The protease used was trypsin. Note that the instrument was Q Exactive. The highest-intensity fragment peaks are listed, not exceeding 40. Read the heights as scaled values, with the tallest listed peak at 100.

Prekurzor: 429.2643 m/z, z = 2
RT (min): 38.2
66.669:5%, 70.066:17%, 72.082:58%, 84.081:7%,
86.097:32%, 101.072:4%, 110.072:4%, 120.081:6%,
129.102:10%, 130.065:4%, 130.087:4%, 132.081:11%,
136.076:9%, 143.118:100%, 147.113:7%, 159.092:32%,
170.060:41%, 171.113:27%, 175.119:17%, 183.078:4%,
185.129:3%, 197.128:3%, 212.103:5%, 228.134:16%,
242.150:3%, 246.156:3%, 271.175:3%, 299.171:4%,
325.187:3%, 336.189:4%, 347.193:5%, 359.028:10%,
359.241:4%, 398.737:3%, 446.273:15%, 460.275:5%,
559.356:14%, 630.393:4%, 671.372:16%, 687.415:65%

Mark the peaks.
imm(V) 72.08; imm(L/I) 86.10; a2 143.12; b2 171.11; y1 175.12; internal AL 185.13; b3 228.13; internal GAL 242.15; y2 246.16; y5-H2O++ 271.18; b4 299.17; y3 359.24; y4 446.27; y5 559.36; y6 630.39; y7 687.42

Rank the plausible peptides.
AVGALSLAR [0.99]